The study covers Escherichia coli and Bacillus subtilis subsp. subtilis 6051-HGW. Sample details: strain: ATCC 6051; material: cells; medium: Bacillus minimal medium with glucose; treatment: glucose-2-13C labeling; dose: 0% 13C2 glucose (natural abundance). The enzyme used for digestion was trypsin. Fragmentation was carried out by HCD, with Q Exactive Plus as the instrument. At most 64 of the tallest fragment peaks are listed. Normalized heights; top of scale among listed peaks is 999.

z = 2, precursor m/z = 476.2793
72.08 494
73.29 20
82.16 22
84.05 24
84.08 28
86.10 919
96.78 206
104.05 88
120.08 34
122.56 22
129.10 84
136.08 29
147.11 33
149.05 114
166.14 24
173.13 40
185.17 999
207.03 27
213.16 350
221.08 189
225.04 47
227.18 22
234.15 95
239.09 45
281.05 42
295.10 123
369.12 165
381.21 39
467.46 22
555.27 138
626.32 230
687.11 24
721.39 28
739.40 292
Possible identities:
1. VILASSFSK, 99%
Modifications: none
Formula: C44H74N10O13
Calculated mass: 950.5437 Da
Intensity explained: 75%
Bond coverage: 6 of 8
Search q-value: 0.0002
Protein match: Putative aspartate aminotransferase YhdR (yhdR, O07587)
Position in protein: 235-243
Neutral mass: 950.544 Da
Order not fixed by the main ion series: V1-I2
Assignments: y1 at 147.11, y2 at 234.15, y3 at 381.21, y5 at 555.27, y6 at 626.32, y7 at 739.40, b2 at 213.16, y1-H2O at 129.10, y7-H2O at 721.39, a2 at 185.17, internal IL at 227.18, immonium V at 72.08, immonium K-NH3 at 84.08, immonium L/I at 86.10, immonium F at 120.08